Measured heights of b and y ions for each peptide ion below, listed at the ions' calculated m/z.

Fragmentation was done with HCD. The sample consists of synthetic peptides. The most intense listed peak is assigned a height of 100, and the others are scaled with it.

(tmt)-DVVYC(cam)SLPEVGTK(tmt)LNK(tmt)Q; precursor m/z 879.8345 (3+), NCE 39
> 147.076 (2) <y1>
> 345.197 (100) <b1>
> 444.266 (64) <b2>
> 504.334 (10) <y2>
> 543.334 (65) <b3>
> 544.863 (3) <y5++>
> 595.387 (2) <y6++>
> 618.377 (13) <y3>
> 623.898 (5) <y7++>
> 673.432 (6) <y8++>
> 706.397 (27) <b4>
> 731.461 (9) <y4>
> 737.953 (1) <y9++>
> 786.480 (14) <y10++>
> 843.022 (1) <y11++>
> 866.428 (16) <b5>
> 886.538 (2) <y12++>
> 953.460 (20) <b6>
> 1066.544 (9) <b7>
> 1088.719 (3) <y5>
> 1189.767 (2) <y6>
> 1246.788 (7) <y7>
> 1292.639 (3) <b9>
> 1345.857 (1) <y8>
> 1474.899 (1) <y9>
> 1571.952 (7) <y10>

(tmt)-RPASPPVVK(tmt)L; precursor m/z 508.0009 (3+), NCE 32
> 132.102 (3) <y1>
> 193.639 (6) <b1++>
> 277.684 (9) <b3++>
> 321.200 (68) <b4++>
> 344.252 (4) <y4++>
> 369.727 (27) <b5++>
> 386.271 (12) <b1>
> 392.778 (17) <y5++>
> 418.253 (53) <b6++>
> 441.305 (100) <y6++>
> 467.787 (70) <b7++>
> 489.360 (71) <y2>
> 517.321 (41) <b8++>
> 554.361 (3) <b3>
> 568.866 (2) <y9++>
> 588.428 (80) <y3>
> 641.393 (20) <b4>
> 687.497 (26) <y4>
> 784.549 (60) <y5>
> 881.602 (30) <y6>
> 934.567 (10) <b7>
> 968.634 (3) <y7>
> 1033.636 (5) <b8>

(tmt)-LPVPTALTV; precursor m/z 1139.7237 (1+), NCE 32
> 219.134 (3) <y2>
> 343.254 (87) <b1>
> 440.307 (28) <b2>
> 539.375 (100) <b3>
> 601.356 (35) <y6>
> 700.424 (1) <y7>
> 737.476 (11) <b5>
> 797.477 (13) <y8>
> 808.513 (18) <b6>
> 921.597 (13) <b7>
> 1022.645 (6) <b8>

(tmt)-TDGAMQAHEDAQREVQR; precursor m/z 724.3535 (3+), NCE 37
> 175.119 (100) <y1>
> 303.178 (13) <y2>
> 331.218 (15) <b1>
> 344.198 (3) <y5++>
> 402.246 (23) <y3>
> 443.746 (39) <y7++>
> 446.245 (43) <b2>
> 501.260 (11) <y8++>
> 503.266 (28) <b3>
> 521.253 (4) <b8++>
> 531.289 (17) <y4>
> 574.303 (95) <b4>
> 585.774 (5) <b9++>
> 634.311 (6) <y10++>
> 643.288 (7) <b10++>
> 669.829 (7) <y11++>
> 678.806 (4) <b11++>
> 705.344 (51) <b5>
> 833.402 (57) <b6>
> 863.408 (26) <y15++>
> 885.407 (5) <b14++>
> 886.485 (12) <y7>
> 904.440 (33) <b7>
> 920.921 (3) <y16++>
> 1001.512 (4) <y8>
> 1041.499 (4) <b8>
> 1170.541 (4) <b9>
> 1285.568 (5) <b10>

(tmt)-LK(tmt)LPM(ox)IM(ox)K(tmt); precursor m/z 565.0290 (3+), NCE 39
> 343.254 (15) <b1>
> 350.760 (50) <b2++>
> 376.276 (21) <y1>
> 407.302 (100) <b3++>
> 440.745 (5) <y5++>
> 455.828 (7) <b4++>
> 523.311 (11) <y2>
> 529.346 (29) <b5++>
> 585.888 (8) <b6++>
> 636.395 (12) <y3>
> 700.512 (14) <b2>
> 813.596 (13) <b3>
> 880.483 (2) <y5>

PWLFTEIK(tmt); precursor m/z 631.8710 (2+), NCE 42
> 284.139 (100) <b2>
> 376.276 (56) <y1>
> 397.223 (13) <b3>
> 489.360 (34) <y2>
> 618.402 (18) <y3>
> 719.450 (29) <y4>
> 866.518 (23) <y5>
> 979.603 (13) <y6>

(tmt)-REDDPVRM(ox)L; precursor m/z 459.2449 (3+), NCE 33
> 193.639 (1) <b1++>
> 258.161 (2) <b2++>
> 315.674 (34) <b3++>
> 373.188 (100) <b4++>
> 421.714 (2) <b5++>
> 471.248 (2) <b6++>
> 631.360 (8) <y5>
> 746.387 (1) <y6>

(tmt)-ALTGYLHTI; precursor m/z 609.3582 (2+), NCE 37
> 132.102 (2) <y1>
> 233.150 (9) <y2>
> 301.207 (12) <b1>
> 352.192 (38) <y6++>
> 370.208 (12) <y3>
> 414.291 (12) <b2>
> 483.293 (1) <y4>
> 493.287 (11) <b7++>
> 515.339 (10) <b3>
> 543.811 (13) <b8++>
> 572.361 (45) <b4>
> 735.424 (100) <b5>
> 848.508 (67) <b6>

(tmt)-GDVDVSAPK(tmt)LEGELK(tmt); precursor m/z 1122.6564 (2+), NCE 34
> 287.192 (5) <b1>
> 376.276 (38) <y1>
> 402.219 (45) <b2>
> 489.360 (29) <y2>
> 501.287 (14) <b3>
> 616.314 (100) <b4>
> 618.402 (4) <y3>
> 664.385 (5) <b9++>
> 675.424 (36) <y4>
> 686.434 (44) <y8++>
> 715.382 (29) <b5>
> 720.927 (4) <b10++>
> 721.953 (13) <y9++>
> 765.469 (16) <y10++>
> 785.448 (16) <b11++>
> 802.414 (32) <b6>
> 804.466 (14) <y5>
> 813.959 (3) <b12++>
> 815.003 (57) <y11++>
> 872.516 (7) <y12++>
> 873.452 (41) <b7>
> 878.480 (21) <b13++>
> 917.551 (15) <y6>
> 922.051 (25) <y13++>
> 935.022 (12) <b14++>
> 979.564 (3) <y14++>
> 1274.808 (2) <y7>
> 1327.762 (5) <b9>
> 1371.861 (33) <y8>
> 1440.846 (5) <b10>
> 1442.898 (8) <y9>
> 1529.930 (10) <y10>
> 1569.889 (6) <b11>
> 1628.999 (9) <y11>
> 1744.026 (2) <y12>

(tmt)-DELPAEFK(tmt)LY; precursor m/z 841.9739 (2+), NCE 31
> 345.197 (27) <b1>
> 474.240 (80) <b2>
> 548.816 (2) <y7++>
> 587.324 (96) <b3>
> 652.423 (14) <y3>
> 684.377 (5) <b4>
> 694.895 (64) <b8++>
> 751.437 (48) <b9++>
> 755.414 (11) <b5>
> 799.492 (26) <y4>
> 884.456 (27) <b6>
> 928.534 (10) <y5>
> 999.571 (7) <y6>
> 1031.525 (11) <b7>
> 1096.624 (100) <y7>
> 1209.708 (20) <y8>
> 1338.751 (11) <y9>